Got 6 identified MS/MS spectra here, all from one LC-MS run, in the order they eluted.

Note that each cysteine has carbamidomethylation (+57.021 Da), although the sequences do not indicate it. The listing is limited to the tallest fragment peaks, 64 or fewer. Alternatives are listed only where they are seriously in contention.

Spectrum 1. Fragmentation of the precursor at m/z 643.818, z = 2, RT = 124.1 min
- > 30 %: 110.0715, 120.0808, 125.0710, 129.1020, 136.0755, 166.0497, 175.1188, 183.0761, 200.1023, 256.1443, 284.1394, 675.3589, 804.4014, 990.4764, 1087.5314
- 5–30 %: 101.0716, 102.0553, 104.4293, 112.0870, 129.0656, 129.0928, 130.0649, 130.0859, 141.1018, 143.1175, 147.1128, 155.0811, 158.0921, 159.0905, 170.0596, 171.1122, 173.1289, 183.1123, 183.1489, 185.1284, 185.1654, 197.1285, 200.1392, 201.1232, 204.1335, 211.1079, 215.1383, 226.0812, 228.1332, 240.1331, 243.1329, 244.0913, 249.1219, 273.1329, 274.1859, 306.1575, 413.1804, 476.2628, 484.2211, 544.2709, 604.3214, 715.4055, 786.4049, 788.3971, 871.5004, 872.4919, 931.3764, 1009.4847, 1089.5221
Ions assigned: 101.0716: Q immonium, 102.0553: E immonium, 112.0870: R-NH3 immonium, 158.0921: y1-NH3, 159.0905: W immonium, 175.1188: y1, 183.0761: b2-NH3, 200.1023: b2, 306.1575: y2, 413.1804: internal-PWE, 476.2628: y4, 484.2211: internal-PWEA, 544.2709: y9²⁺, 604.3214: y5, 675.3589: y6, 804.4014: y7, 990.4764: y8, 1087.5314: y9
Match: AQPWEAQAVMR 0.99
Theoretical neutral mass: 1285.6237 Da
Cleavages seen: 8 of 10
Protein: 4-hydroxy-3-methylbut-2-en-1-yl diphosphate synthase (flavodoxin) (ispG, Q7WHN0)
Neutral mass: 1285.621 Da
Stretches of unproven order: A1-Q2, A8-V9

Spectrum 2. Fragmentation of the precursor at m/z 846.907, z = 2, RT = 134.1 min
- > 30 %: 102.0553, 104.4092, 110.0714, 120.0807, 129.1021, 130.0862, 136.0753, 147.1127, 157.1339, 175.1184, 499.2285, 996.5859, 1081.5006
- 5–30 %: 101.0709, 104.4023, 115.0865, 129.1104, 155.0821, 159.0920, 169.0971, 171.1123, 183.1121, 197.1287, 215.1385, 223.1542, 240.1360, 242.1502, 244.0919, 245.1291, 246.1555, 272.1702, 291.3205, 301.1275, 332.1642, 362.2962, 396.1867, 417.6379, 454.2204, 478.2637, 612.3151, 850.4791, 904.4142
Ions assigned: 110.0714: H immonium, 120.0807: F immonium, 129.1021: y1-H2O, 130.0862: y1-NH3, 136.0753: Y immonium, 147.1127: y1, 171.1123: a2, 478.2637: y4, 499.2285: b4, 612.3151: b5, 904.4142: y9-CH4SO, 1081.5006: y10
Match: TPYHIIGGDM(+15.99)NPFSK 0.90
Theoretical neutral mass: 1691.7977 Da
Cleavages seen: 4 of 14
Protein: ATP-grasp domain-containing protein (BB0126, A0A0H3LHL9)
Neutral mass: 1691.799 Da
Stretches of unproven order: T1-H4, I6-N11, P12-S14

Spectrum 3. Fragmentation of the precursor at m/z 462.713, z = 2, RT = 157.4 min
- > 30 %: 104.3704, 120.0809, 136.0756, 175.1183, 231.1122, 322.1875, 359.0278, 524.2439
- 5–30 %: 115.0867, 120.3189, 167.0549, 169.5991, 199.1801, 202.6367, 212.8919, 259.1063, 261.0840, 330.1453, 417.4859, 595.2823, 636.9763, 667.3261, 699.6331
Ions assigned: 120.0809: F immonium, 175.1183: y1, 231.1122: a2, 259.1063: b2, 322.1875: y2, 330.1453: b3, 524.2439: y4, 595.2823: y5
Match: (-17.03)-QFAASDFR 0.99
Theoretical neutral mass: 923.4137 Da
Cleavages seen: 5 of 7
Protein: Periplasmic chaperone PpiD (L490_2826, A0ABR4RAZ9)
Neutral mass: 923.411 Da
Stretches of unproven order: Q1-F2, S5-D6

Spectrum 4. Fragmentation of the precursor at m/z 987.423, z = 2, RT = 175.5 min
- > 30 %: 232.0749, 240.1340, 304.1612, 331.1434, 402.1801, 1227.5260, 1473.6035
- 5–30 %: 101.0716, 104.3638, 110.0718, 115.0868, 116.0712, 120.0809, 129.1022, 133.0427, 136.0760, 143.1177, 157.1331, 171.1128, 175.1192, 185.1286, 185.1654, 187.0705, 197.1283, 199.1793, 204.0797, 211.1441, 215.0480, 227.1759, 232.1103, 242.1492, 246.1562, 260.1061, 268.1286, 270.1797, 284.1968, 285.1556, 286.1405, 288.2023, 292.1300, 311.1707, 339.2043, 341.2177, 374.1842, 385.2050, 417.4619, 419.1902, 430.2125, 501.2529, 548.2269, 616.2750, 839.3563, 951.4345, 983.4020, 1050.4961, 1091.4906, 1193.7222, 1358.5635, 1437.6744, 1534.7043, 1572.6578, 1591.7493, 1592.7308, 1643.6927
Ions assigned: 101.0716: Q immonium, 120.0809: F immonium, 133.0427: C(cam) immonium, 136.0760: Y immonium, 143.1177: internal-VA-CO, 171.1128: internal-VA, 175.1192: y1, 204.0797: a2, 232.0749: b2, 232.1103: internal-CV-CO, 260.1061: internal-CV, 270.1797: internal-VAV, 286.1405: internal-AVD, 292.1300: internal-YQ, 304.1612: y2, 331.1434: b3, 374.1842: a4, 385.2050: internal-VAVD, 402.1801: b4, 419.1902: y3, 430.2125: internal-CVAV, 501.2529: b5, 548.2269: y4, 616.2750: b6, 839.3563: y6, 983.4020: y8, 1227.5260: y10, 1358.5635: y11, 1473.6035: y12, 1572.6578: y13, 1643.6927: y14
Match: ACVAVDMPFGSYQEDER 0.99
Theoretical neutral mass: 1972.8295 Da
Cleavages seen: 12 of 16
Protein: 3-methyl-2-oxobutanoate hydroxymethyltransferase (panB, Q7WER7)
Neutral mass: 1972.831 Da
Stretches of unproven order: A1-C2, P8-F9, G10-S11, Y12-Q13

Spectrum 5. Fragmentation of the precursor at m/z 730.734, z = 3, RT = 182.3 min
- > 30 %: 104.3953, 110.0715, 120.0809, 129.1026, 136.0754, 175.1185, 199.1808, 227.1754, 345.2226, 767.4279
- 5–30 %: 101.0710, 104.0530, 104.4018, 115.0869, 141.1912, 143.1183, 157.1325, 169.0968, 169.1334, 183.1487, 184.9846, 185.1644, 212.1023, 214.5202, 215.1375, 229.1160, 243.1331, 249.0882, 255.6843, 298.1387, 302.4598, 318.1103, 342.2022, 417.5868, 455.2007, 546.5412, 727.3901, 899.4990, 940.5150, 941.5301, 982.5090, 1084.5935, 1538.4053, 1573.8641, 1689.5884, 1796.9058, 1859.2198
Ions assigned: 101.0710: Q immonium, 175.1185: y1, 199.1808: a2, 227.1754: b2, 342.2022: b3, 345.2226: y3, 767.4279: y15²⁺, 899.4990: y9, 982.5090: y19²⁺
Match: LLDSLDPQGRPVATGLPDVAR 0.90
Theoretical neutral mass: 2189.1804 Da
Cleavages seen: 6 of 20
Protein: Thioredoxin domain protein (L490_3799, A0ABR4RBH9)
Neutral mass: 2189.180 Da
Stretches of unproven order: S4-D6, P7-V12, A13-D18, V19-A20

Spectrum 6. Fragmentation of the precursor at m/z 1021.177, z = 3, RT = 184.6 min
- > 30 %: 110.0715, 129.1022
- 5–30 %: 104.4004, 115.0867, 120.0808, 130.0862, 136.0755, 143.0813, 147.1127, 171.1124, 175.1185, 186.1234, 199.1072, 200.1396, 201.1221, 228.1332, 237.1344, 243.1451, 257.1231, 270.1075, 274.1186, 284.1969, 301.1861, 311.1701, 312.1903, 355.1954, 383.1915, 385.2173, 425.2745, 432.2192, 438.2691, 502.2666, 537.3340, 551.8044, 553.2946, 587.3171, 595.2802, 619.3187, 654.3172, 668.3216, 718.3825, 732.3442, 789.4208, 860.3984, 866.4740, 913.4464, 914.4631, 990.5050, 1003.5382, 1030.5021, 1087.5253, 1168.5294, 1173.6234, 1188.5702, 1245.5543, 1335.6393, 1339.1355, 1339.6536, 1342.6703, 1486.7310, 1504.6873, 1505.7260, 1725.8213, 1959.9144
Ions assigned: 110.0715: H immonium, 115.0867: a2, 120.0808: F immonium, 136.0755: Y immonium, 143.0813: b2, 171.1124: internal-VA, 175.1185: y1, 186.1234: internal-GK, 228.1332: internal-GGL, 237.1344: internal-VH, 243.1451: internal-GGK, 257.1231: b4, 270.1075: internal-PGD, 383.1915: internal-PGDI, 385.2173: b5, 432.2192: y4, 502.2666: b11²⁺, 551.8044: b12²⁺, 587.3171: b13²⁺, 595.2802: y5, 619.3187: internal-PGDIVH, 654.3172: b8, 668.3216: y13²⁺, 732.3442: y6, 860.3984: y8, 866.4740: b10, 1003.5382: b11, 1030.5021: y10, 1087.5253: y11, 1173.6234: b13, 1188.5702: y12, 1335.6393: y13, 1339.1355: y26²⁺, 1486.7310: y30-H2O²⁺, 1505.7260: y15, 1725.8213: y17, 1959.9144: y19
Match: AAGGKPGDIVHVAYGYGLFTGGLGAHYGAER 0.99
Theoretical neutral mass: 3060.5206 Da
Cleavages seen: 19 of 30
Protein: Phenylacetate-coenzyme A ligase (paaK, A0A0H3LVE2)
Neutral mass: 3060.509 Da
Stretches of unproven order: P6-D8, I9-V10, G15-Y16, G17-L18, G22-L23, G24-A25, G28-E30

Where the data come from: The sample originates from Bordetella bronchiseptica. Recorded for this sample: material: cells; medium: Stainer-Scholte medium. The enzyme used for digestion was trypsin. Which instrument? Q Exactive.